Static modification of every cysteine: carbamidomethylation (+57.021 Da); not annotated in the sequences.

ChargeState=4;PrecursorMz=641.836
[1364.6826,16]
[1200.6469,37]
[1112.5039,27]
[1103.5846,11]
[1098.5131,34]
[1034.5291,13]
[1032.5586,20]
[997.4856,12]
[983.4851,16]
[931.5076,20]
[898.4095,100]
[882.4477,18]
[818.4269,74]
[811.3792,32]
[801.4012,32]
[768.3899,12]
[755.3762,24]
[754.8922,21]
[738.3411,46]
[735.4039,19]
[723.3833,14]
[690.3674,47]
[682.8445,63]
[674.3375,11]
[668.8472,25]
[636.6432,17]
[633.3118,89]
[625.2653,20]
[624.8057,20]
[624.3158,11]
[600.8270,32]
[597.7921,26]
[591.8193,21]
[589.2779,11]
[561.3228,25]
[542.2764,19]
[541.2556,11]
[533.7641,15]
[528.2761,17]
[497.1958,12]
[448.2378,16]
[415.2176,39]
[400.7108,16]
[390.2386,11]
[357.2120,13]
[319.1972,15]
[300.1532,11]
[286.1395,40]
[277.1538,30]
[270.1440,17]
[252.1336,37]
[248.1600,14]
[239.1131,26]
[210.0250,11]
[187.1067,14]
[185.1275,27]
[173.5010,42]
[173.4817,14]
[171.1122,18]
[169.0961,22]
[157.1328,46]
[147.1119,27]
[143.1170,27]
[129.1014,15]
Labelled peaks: 129.1014 -> y1-H2O, 143.1170 -> int. AV-CO, 147.1119 -> y1, 169.0961 -> int. PA, 171.1122 -> int. AV, 239.1131 -> b2, 248.1600 -> y2, 252.1336 -> int. PAT-H2O, 270.1440 -> int. PAT, 319.1972 -> y3, 400.7108 -> y7-H2O++, 415.2176 -> int. LEAT, 448.2378 -> y4, 497.1958 -> b4, 533.7641 -> b9++, 561.3228 -> y5, 589.2779 -> b10-NH3++, 591.8193 -> y11-H2O++, 597.7921 -> b10++, 600.8270 -> y11++, 625.2653 -> b5, 633.3118 -> b11++, 674.3375 -> b12-NH3++, 682.8445 -> b12++, 690.3674 -> y6, 738.3411 -> b6, 801.4012 -> y7-NH3, 818.4269 -> y7, 931.5076 -> y8, 1032.5586 -> y9, 1103.5846 -> y10, 1200.6469 -> y11, 1364.6826 -> b12
Leading candidate: THEEQLKEAQAVPATLQELEATK, confident, 99%
Modified residues: none | Chemical formula: C110H182N30O40 | Calculated monoisotopic mass: 2563.3130 Da | Matched intensity: 56% | Backbone bonds with an ion: 18 of 22 | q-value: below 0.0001 | Protein: Plectin (Plec, Q9QXS1) | Position in protein: 1252-1274 | Observed mass: 2563.315 Da | Order taken from the database: T1-H2, K7-A9

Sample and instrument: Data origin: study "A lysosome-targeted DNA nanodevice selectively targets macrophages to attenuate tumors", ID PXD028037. Source organism: Mus musculus. The proteins underwent trypsin digestion. Fragmentation: HCD; instrument: Orbitrap Fusion Lumos.